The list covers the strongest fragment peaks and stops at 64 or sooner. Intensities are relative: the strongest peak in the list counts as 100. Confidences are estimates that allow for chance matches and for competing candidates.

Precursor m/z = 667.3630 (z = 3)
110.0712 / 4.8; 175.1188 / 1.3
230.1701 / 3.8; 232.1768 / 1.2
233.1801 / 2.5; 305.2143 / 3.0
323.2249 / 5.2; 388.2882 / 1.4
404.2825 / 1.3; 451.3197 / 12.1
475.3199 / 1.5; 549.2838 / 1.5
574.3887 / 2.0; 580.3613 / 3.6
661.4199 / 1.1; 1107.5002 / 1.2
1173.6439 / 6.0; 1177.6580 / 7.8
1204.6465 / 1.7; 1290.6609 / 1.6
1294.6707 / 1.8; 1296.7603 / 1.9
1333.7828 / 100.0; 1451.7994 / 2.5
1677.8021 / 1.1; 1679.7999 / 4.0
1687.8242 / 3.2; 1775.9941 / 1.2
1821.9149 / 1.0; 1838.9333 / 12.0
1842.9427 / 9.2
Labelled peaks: no ion series assigned
Sequence: unknown

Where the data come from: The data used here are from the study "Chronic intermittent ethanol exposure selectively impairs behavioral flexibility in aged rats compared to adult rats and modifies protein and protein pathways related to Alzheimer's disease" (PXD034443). Derived from Rattus norvegicus. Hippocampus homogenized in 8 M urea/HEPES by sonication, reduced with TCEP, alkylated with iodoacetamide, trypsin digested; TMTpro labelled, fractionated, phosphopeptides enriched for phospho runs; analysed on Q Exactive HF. Recorded for this sample: material: hippocampus; time: aged (70 weeks old at start); tmt mix: ethanol gavage and water gavage rats; fraction: 23. Proteolysis: trypsin. Acquisition instrument: Q Exactive HF.